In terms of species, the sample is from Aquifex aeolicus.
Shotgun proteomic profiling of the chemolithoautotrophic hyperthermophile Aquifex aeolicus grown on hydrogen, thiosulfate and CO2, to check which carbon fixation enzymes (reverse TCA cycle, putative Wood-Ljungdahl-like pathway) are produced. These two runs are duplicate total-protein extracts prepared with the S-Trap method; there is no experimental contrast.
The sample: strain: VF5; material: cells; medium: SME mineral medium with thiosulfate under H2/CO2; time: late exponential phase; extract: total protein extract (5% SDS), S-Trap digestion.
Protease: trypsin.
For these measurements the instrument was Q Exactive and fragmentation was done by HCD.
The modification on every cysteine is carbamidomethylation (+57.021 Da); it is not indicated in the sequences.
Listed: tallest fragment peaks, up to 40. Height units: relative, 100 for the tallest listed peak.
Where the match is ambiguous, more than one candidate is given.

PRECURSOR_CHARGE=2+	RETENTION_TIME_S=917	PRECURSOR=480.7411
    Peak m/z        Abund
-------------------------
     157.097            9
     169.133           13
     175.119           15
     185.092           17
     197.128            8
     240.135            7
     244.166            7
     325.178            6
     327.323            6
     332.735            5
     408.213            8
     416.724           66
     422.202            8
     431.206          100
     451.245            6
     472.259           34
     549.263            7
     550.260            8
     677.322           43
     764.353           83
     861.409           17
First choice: VPSGASTGER
Certainty: 99%
PTMs: none
Monoisotopic mass: 959.4672 Da
Precursor neutral mass: 959.468 Da
Specificity: one end was not made by the enzyme
Stretches of unproven order: G4-A5, S6-E9
Peak assignments: y9++ 431.206 | y8 764.353 | y7 677.322 | internal-PS 185.092 | y9 861.409 | y1 175.119 | a2 169.133 | internal-PS-CO 157.097 | b2 197.128 | y9-H2O++ 422.202 | y5 549.263